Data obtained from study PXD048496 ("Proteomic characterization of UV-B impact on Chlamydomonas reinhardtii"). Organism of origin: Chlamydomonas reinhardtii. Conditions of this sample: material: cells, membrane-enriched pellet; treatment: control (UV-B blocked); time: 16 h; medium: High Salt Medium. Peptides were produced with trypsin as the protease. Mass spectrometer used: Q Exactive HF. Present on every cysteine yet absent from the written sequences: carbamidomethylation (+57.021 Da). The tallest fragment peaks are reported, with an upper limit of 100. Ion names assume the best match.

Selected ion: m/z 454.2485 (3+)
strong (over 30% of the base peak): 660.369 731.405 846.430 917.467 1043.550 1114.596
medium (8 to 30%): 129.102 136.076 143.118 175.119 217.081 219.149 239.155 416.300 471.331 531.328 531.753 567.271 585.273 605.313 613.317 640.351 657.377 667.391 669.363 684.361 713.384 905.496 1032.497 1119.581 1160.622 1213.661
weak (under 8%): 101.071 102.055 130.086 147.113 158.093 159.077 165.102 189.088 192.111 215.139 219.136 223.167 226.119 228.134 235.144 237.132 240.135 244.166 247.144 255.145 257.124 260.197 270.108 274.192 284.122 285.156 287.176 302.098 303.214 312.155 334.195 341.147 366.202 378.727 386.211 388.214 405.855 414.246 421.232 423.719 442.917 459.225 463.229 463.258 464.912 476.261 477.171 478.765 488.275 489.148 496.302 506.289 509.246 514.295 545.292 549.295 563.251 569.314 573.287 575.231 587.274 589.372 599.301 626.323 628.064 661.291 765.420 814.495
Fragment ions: y1 175.119, y6 657.377, y7^2 378.727, y8^2 414.246, y9^2 478.765, y10 1043.550, y11 1114.596, y12 1213.661, b2 247.144, b11^2 545.292, y1-NH3 158.093, y2-NH3 255.145, y5-NH3 569.314, y6-NH3 640.351, y11-NH3^2 549.295, a2 219.149, AGTR internal 386.211, immonium E 102.055
First choice: FVASEAVAGTRPR
Confidence: 0.99
Mass error: -1.6 ppm | Bonds covered: 9 of 12 | Organism: Chlamydomonas reinhardtii | Measured neutral mass: 1359.724 Da | Order not fixed by the main ion series: A8-R11
Probable co-eluting peptide: GGLTDADAEDLKR, charge 3, m/z 454.23; its peaks: b3 228.134, y2 303.214, y3 416.300, y4 531.328, y5 660.369, y6 731.405, y7 846.430, y8 917.467, y9 1032.497